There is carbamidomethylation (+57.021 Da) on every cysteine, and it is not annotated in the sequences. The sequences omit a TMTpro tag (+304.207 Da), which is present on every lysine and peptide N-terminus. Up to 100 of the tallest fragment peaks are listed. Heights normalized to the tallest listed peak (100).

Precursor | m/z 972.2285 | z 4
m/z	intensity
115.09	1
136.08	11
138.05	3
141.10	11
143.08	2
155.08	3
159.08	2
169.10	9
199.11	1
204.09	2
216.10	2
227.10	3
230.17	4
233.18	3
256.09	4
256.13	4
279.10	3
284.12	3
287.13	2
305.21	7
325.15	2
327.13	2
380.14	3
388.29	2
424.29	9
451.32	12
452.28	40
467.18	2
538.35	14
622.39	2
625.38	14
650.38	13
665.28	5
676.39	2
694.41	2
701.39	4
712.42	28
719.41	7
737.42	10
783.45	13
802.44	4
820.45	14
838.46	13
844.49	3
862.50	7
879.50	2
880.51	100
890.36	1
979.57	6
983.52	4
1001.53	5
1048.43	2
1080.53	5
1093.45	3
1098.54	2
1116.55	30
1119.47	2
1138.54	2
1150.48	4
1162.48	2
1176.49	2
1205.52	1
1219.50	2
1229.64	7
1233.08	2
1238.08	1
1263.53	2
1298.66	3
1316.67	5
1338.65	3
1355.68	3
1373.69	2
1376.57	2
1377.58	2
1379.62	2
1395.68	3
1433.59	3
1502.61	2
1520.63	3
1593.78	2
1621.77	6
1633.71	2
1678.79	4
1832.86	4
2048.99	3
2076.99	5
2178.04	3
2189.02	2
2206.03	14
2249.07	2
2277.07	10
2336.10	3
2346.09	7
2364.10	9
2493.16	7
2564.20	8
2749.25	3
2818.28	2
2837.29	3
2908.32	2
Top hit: FPTSTYDLSGPEGPGPFEASQAADSAVPASSSK with a sodium ion in place of a proton (+21.982 Da) (unlocalised)
Confidence in the match: 90%
Could also be: n/a
Observed mass: 3884.885 Da
What each peak is: y1 at 451.32 | y2 at 538.35 | y3 at 625.38 | y4 at 712.42 | y5 at 783.45 | y6 at 880.51 | y7 at 979.57 | b1 at 452.28 | b3 at 650.38 | b4 at 737.42 | b5 at 838.46 | b6 at 1001.53 | b7 at 1116.55 | b8 at 1229.64 | b9 at 1316.67 | b10 at 1373.69 | b12 at 1621.77 | b13 at 1678.79 | b15 at 1832.86 | b17 at 2076.99 | b18 at 2206.03 | b19 at 2277.07 | b20 at 2364.10 | b24 at 2749.25 | y4-H2O at 694.41 | y6-H2O at 862.50 | b4-H2O at 719.41 | b5-H2O at 820.45 | b6-H2O at 983.52 | b7-H2O at 1098.54 | b9-H2O at 1298.66 | b10-H2O at 1355.68 | b20-H2O at 2346.09 | b25-H2O at 2818.28 | a1 at 424.29 | a3 at 622.39 | a12 at 1593.78 | a17 at 2048.99 | a18 at 2178.04 | a19 at 2249.07 | a20 at 2336.10 | internal-AA-CO at 115.09 | internal-PA-CO at 141.10 | internal-AA at 143.08 | internal-GP at 155.08 | internal-AS at 159.08 | internal-PA at 169.10 | internal-PT at 199.11 | internal-SQ at 216.10 | internal-PAS at 256.13 | internal-YD at 279.10 | internal-ASQ at 287.13 | internal-TYD at 380.14 | internal-STYD at 467.18 | internal-PTSTYD at 665.28 | immonium Y at 136.08 | whole tag at 305.21

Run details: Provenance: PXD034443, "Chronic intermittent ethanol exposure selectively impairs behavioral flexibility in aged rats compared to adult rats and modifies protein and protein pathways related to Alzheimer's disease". The biological material was derived from Rattus norvegicus. Experimental condition: material: hippocampus; time: aged (70 weeks old at start); tmt mix: ethanol gavage and water gavage rats; fraction: 23. Protease used: trypsin. Mass spectrometer: Q Exactive HF.